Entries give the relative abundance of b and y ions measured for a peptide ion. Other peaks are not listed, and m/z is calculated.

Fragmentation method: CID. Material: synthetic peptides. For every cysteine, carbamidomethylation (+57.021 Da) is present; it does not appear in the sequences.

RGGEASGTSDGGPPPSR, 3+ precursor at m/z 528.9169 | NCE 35
```
175.119 0.03 "y1+"
180.106 0.01 "y3++"
214.130 0.01 "b2+"
228.632 0.05 "y4++"
236.119 0.01 "b5++"
262.151 0.01 "y2+"
271.151 0.01 "b3+"
277.158 1.00 "y5++"
279.635 0.01 "b6++"
305.669 0.20 "y6++"
308.146 0.01 "b7++"
334.180 0.08 "y7++"
358.670 0.28 "b8++"
359.204 0.28 "y3+"
391.693 0.25 "y8++"
400.194 0.02 "b4+"
402.186 0.07 "b9++"
435.209 0.33 "y9++"
456.257 0.34 "y4+"
459.699 0.08 "b10++"
471.231 0.07 "b5+"
485.733 0.06 "y10++"
488.210 0.25 "b11++"
514.244 0.07 "y11++"
553.309 0.98 "y5+"
558.263 0.11 "b6+"
565.247 0.11 "b13++"
593.278 0.01 "y13++"
610.331 0.25 "y6+"
613.773 0.09 "b14++"
615.284 0.08 "b7+"
657.800 0.01 "y14++"
662.300 0.01 "b15++"
667.352 0.10 "y7+"
686.310 0.01 "y15++"
705.816 0.09 "b16++"
714.821 0.01 "y16++"
716.332 0.20 "b8+"
782.379 0.15 "y8+"
803.364 0.12 "b9+"
869.411 0.06 "y9+"
918.391 0.03 "b10+"
970.459 0.01 "y10+"
975.413 0.11 "b11+"
1032.434 0.29 "b12+"
```

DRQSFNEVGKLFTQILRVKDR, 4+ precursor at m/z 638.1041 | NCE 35
```
173.108 0.01 "y4+++"
225.142 0.01 "y5+++"
244.117 0.02 "b4++"
259.158 0.01 "y4++"
262.836 0.01 "y6+++"
272.135 0.03 "b2+"
290.146 0.01 "y2+"
300.531 0.01 "y7+++"
337.209 0.01 "y5++"
343.217 0.03 "y8+++"
374.672 0.03 "b6++"
387.860 0.01 "b10+++"
400.194 0.02 "b3+"
418.241 0.02 "y3+"
425.554 0.02 "b11+++"
439.194 0.07 "b7++"
450.293 0.01 "y7++"
463.617 0.03 "y11+++"
474.577 0.04 "b12+++"
487.226 0.04 "b4+"
488.728 0.03 "b8++"
506.316 0.08 "y12+++"
508.260 0.03 "b13+++"
514.322 0.05 "y8++"
517.239 0.03 "b9++"
517.309 0.03 "y4+"
525.323 0.12 "y13+++"
558.346 0.23 "y14+++"
564.846 0.11 "y9++"
581.286 0.15 "b10++"
588.641 0.07 "b15+++"
601.360 0.07 "y15+++"
626.335 0.19 "b16+++"
634.294 0.01 "b5+"
638.380 0.01 "y10++"
639.374 0.01 "y16+++"
673.410 0.02 "y5+"
678.369 0.06 "b17+++"
688.397 0.07 "y17+++"
694.922 0.77 "y11++"
711.362 0.06 "b12++"
711.392 0.06 "b18+++"
717.408 0.08 "y18+++"
748.337 0.16 "b6+"
754.090 0.14 "b19+++"
758.970 0.16 "y12++"
786.494 0.17 "y6+"
787.480 1.00 "y13++"
812.127 0.04 "y20+++"
825.915 0.06 "b14++"
837.015 0.15 "y14++"
877.380 0.29 "b7+"
882.457 0.04 "b15++"
899.578 0.02 "y7+"
901.536 0.06 "y15++"
938.999 0.01 "b16++"
958.557 0.02 "y16++"
976.448 0.14 "b8+"
1027.637 0.01 "y8+"
1033.470 0.09 "b9+"
1066.584 0.01 "b18++"
1075.608 0.01 "y18++"
1128.685 0.01 "y9+"
1130.632 0.01 "b19++"
1139.637 0.01 "y19++"
1161.565 0.03 "b10+"
1217.688 0.01 "y20++"
1274.649 0.01 "b11+"
```

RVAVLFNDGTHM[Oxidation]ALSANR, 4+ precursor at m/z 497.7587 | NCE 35
```
145.085 0.01 "y2++"
164.111 0.01 "b3++"
175.119 0.05 "y1+"
180.603 0.01 "y3++"
224.119 0.03 "y4++"
256.177 0.02 "b2+"
270.187 0.13 "b5++"
280.661 0.03 "y5++"
289.162 0.03 "y2+"
316.180 0.01 "y6++"
327.214 0.06 "b3+"
339.503 0.01 "y9+++"
343.721 0.19 "b6++"
360.199 0.12 "y3+"
389.697 0.03 "y7++"
400.742 0.18 "b7++"
404.216 0.04 "b11+++"
426.282 0.46 "b4+"
434.867 0.46 "y12+++"
447.231 0.70 "y4+"
453.228 0.21 "b12+++"
458.227 0.36 "y8++"
458.256 0.36 "b8++"
476.907 0.35 "b13+++"
483.889 0.50 "y13+++"
486.767 0.42 "b9++"
508.751 0.09 "y9++"
514.601 0.45 "b14+++"
521.584 0.12 "y14+++"
537.261 0.61 "y10++"
537.291 0.61 "b10++"
539.366 0.90 "b5+"
543.612 0.16 "b15+++"
554.607 0.05 "y15+++"
560.315 0.11 "y5+"
567.291 0.12 "b16+++"
578.286 0.05 "y16+++"
594.775 0.63 "y11++"
605.305 0.15 "b17+++"
611.309 0.06 "y17+++"
631.352 0.13 "y6+"
651.796 1.00 "y12++"
679.338 0.10 "b12++"
686.435 0.23 "b6+"
714.856 0.68 "b13++"
725.331 0.31 "y13++"
771.398 0.10 "b14++"
778.388 0.01 "y7+"
800.478 0.02 "b7+"
814.914 0.01 "b15++"
831.407 0.01 "y15++"
850.433 0.01 "b16++"
866.925 0.02 "y16++"
907.454 0.01 "b17++"
915.447 0.01 "y8+"
915.505 0.01 "b8+"
916.460 0.01 "y17++"
972.526 0.01 "b9+"
1016.494 0.01 "y9+"
1073.516 0.01 "y10+"
1073.574 0.01 "b10+"
```

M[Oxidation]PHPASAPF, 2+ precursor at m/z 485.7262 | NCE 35
```
166.086 0.03 "y1+"
240.107 0.01 "b4++"
245.095 0.02 "b2+"
263.139 1.00 "y2+"
319.142 0.01 "b6++"
334.176 0.07 "y3+"
354.660 0.04 "b7++"
363.682 0.01 "y7++"
382.154 0.03 "b3+"
403.187 0.31 "b8++"
421.208 0.02 "y4+"
479.207 0.01 "b4+"
492.245 0.01 "y5+"
550.244 0.04 "b5+"
589.298 0.03 "y6+"
637.276 0.07 "b6+"
708.313 0.99 "b7+"
726.357 0.03 "y7+"
805.366 0.01 "b8+"
823.410 0.01 "y8+"
```

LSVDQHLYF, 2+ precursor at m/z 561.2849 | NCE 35
```
166.086 0.22 "y1+"
201.123 0.20 "b2+"
290.150 0.01 "y4++"
300.192 0.02 "b3+"
329.150 0.48 "y2+"
340.672 0.01 "b6++"
354.179 0.01 "y5++"
397.214 0.10 "b7++"
415.219 0.22 "b4+"
442.234 0.06 "y3+"
461.227 0.42 "y7++"
478.745 0.63 "b8++"
504.743 0.07 "y8++"
543.277 0.26 "b5+"
579.293 0.15 "y4+"
680.336 0.16 "b6+"
707.351 0.22 "y5+"
793.420 0.67 "b7+"
822.378 0.64 "y6+"
921.446 0.85 "y7+"
956.484 1.00 "b8+"
1008.479 0.25 "y8+"
```

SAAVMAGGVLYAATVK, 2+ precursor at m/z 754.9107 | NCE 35
```
230.114 0.04 "b3+"
246.181 0.02 "y2+"
329.182 0.12 "b4+"
347.229 0.20 "y3+"
418.266 0.26 "y4+"
460.222 0.14 "b5+"
461.274 0.09 "y9++"
489.303 0.20 "y5+"
525.303 0.04 "y11++"
531.260 0.29 "b6+"
588.281 0.15 "b7+"
640.358 0.19 "y13++"
645.302 0.14 "b8+"
652.366 0.57 "y6+"
711.395 0.21 "y15++"
744.371 0.20 "b9+"
765.451 0.42 "y7+"
857.455 0.31 "b10+"
864.519 0.17 "y8+"
921.540 0.43 "y9+"
978.562 1.00 "y10+"
1020.518 0.25 "b11+"
1049.599 0.45 "y11+"
1091.555 0.29 "b12+"
1162.593 0.26 "b13+"
1180.639 0.40 "y12+"
1263.640 0.07 "b14+"
1279.708 0.05 "y13+"
1350.745 0.01 "y14+"
1362.709 0.11 "b15+"
1421.782 0.01 "y15+"
```

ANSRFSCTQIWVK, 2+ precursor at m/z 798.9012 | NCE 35
```
246.181 0.06 "y2+"
273.119 0.01 "b3+"
332.164 0.01 "b6++"
387.729 0.01 "y6++"
412.179 0.03 "b7++"
429.220 0.07 "b4+"
432.261 0.29 "y3+"
462.703 0.04 "b8++"
511.260 0.02 "y8++"
526.733 0.11 "b9++"
545.345 0.13 "y4+"
576.289 0.05 "b5+"
583.275 0.19 "b10++"
663.321 0.10 "b6+"
673.403 0.06 "y5+"
676.314 0.42 "b11++"
706.361 0.12 "y11++"
725.848 0.22 "b12++"
763.383 0.18 "y12++"
774.451 0.08 "y6+"
823.352 0.07 "b7+"
924.399 0.06 "b8+"
934.482 0.05 "y7+"
1021.514 0.06 "y8+"
1052.458 0.35 "b9+"
1165.542 1.00 "b10+"
1168.582 0.09 "y9+"
1324.683 0.03 "y10+"
1351.621 0.39 "b11+"
1411.715 0.01 "y11+"
1450.690 0.32 "b12+"
```

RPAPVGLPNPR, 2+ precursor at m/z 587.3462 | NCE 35
```
175.119 0.01 "y1+"
254.161 0.01 "b2+"
261.163 0.01 "b5++"
272.172 0.03 "y2+"
325.198 0.01 "b3+"
327.190 0.01 "y6++"
346.216 0.01 "b7++"
386.215 0.01 "y3+"
422.251 0.01 "b4+"
425.251 0.03 "y8++"
451.764 0.01 "b9++"
483.267 0.03 "y4+"
500.290 0.01 "b10++"
509.296 0.01 "y10++"
521.319 0.02 "b5+"
578.341 1.00 "b6+"
596.352 0.01 "y5+"
653.373 0.02 "y6+"
691.425 0.07 "b7+"
752.441 0.01 "y7+"
788.478 0.01 "b8+"
849.494 0.05 "y8+"
902.521 0.10 "b9+"
920.531 0.02 "y9+"
999.573 0.03 "b10+"
1017.584 0.15 "y10+"
```

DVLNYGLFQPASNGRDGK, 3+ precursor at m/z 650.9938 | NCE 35
```
204.134 0.01 "y2+"
215.103 0.10 "b2+"
238.135 0.01 "y4++"
319.161 0.01 "y3+"
328.187 0.05 "b3+"
367.183 0.01 "y7++"
402.702 0.04 "y8++"
442.230 0.08 "b4+"
451.228 0.06 "y9++"
475.262 0.02 "y4+"
515.257 0.08 "y10++"
532.284 0.02 "y5+"
588.791 0.16 "y11++"
605.293 0.18 "b5+"
645.333 0.04 "y12++"
646.327 0.01 "y6+"
662.314 0.01 "b6+"
673.844 0.65 "y13++"
733.359 0.02 "y7+"
755.376 0.38 "y14++"
775.398 0.03 "b7+"
804.396 0.06 "y8+"
812.397 0.64 "y15++"
816.910 0.01 "b15++"
868.939 1.00 "y16++"
874.424 0.06 "b16++"
901.449 0.03 "y9+"
918.474 0.02 "y17++"
922.467 0.01 "b8+"
1029.507 0.03 "y10+"
1050.526 0.01 "b9+"
1176.576 0.01 "y11+"
```

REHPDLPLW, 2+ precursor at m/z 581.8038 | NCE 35
```
205.097 0.04 "y1+"
260.635 0.01 "b4++"
286.151 0.03 "b2+"
318.148 0.06 "b5++"
318.181 0.06 "y2+"
374.690 0.12 "b6++"
415.234 0.39 "y3+"
423.210 1.00 "b3+"
423.217 1.00 "b7++"
439.232 0.01 "y7++"
479.759 0.74 "b8++"
520.263 0.01 "b4+"
528.318 0.09 "y4+"
635.290 0.16 "b5+"
643.345 0.01 "y5+"
740.398 0.20 "y6+"
748.374 0.79 "b6+"
845.426 0.02 "b7+"
877.457 0.02 "y7+"
958.510 0.14 "b8+"
1006.499 0.01 "y8+"
```

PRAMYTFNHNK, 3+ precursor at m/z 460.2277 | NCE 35
```
131.081 0.01 "y2++"
147.113 0.07 "y1+"
163.103 0.01 "b3++"
199.611 0.04 "y3++"
228.623 0.05 "b4++"
254.161 0.12 "b2+"
256.632 0.11 "y4++"
261.156 0.39 "y2+"
310.155 0.13 "b5++"
325.198 0.16 "b3+"
330.167 0.39 "y5++"
360.679 0.22 "b6++"
380.690 0.37 "y6++"
398.215 0.39 "y3+"
434.213 0.17 "b7++"
456.239 0.07 "b4+"
462.222 0.01 "y7++"
512.258 0.94 "y4+"
527.742 0.04 "y8++"
559.764 0.38 "b9++"
563.261 0.10 "y9++"
616.785 1.00 "b10++"
619.302 0.93 "b5+"
641.311 0.10 "y10++"
659.326 0.87 "y5+"
720.350 0.62 "b6+"
760.374 0.33 "y6+"
867.418 0.10 "b7+"
923.437 0.03 "y7+"
981.461 0.11 "b8+"
1118.520 0.01 "b9+"
1125.515 0.01 "y9+"
```

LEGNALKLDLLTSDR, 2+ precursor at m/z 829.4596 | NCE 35
```
243.134 0.02 "b2+"
290.146 0.01 "y2+"
300.155 0.03 "b3+"
363.711 0.01 "b7++"
377.178 0.06 "y3+"
410.214 0.02 "y7++"
414.198 0.02 "b4+"
420.253 0.03 "b8++"
478.226 0.22 "y4+"
485.235 0.11 "b5+"
530.803 0.04 "y9++"
534.308 0.01 "b10++"
587.346 0.08 "y10++"
591.310 0.17 "y5+"
598.320 0.08 "b6+"
622.864 0.03 "y11++"
641.374 0.05 "b12++"
684.890 0.11 "b13++"
704.394 0.58 "y6+"
708.396 1.00 "y13++"
726.414 0.09 "b7+"
742.404 0.05 "b14++"
772.918 0.20 "y14++"
819.421 0.79 "y7+"
839.499 0.07 "b8+"
932.505 0.89 "y8+"
954.525 0.32 "b9+"
1060.600 0.66 "y9+"
1067.609 0.10 "b10+"
1173.684 0.35 "y10+"
1180.694 0.20 "b11+"
1244.721 0.10 "y11+"
1281.741 0.06 "b12+"
1358.764 0.02 "y12+"
1368.773 0.02 "b13+"
1415.785 0.07 "y13+"
1483.800 0.25 "b14+"
```